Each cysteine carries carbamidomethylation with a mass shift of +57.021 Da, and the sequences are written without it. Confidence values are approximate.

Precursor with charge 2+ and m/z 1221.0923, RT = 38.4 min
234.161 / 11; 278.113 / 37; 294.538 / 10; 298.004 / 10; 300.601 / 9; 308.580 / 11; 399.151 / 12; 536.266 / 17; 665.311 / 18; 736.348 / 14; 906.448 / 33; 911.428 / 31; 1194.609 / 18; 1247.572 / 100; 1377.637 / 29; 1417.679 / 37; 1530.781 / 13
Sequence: YNYNKLDIGIPEDGIAEQSSSK [probable]
Chemical formula: C106H165N27O39
Protein's organism: Flavobacterium johnsoniae
Observed mass: 2440.170 Da
Order not shown by the fragments: Y1-N2, Y3-D7, G9-I10, P11-D13, G14-I15, Q18-K22
Assigned peaks:
1247.57: y12
1417.68: y14
278.11: b2
906.45: y9
911.43: b7
1194.61: b10
665.31: y6
536.27: y5
736.35: y7
1530.78: y15
399.15: internal PEDG

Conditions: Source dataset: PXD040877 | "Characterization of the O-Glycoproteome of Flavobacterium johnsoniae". Origin (species): Flavobacterium johnsoniae UW101. Peptides were produced with trypsin as the protease. Instrument for these spectra: Orbitrap Fusion Lumos.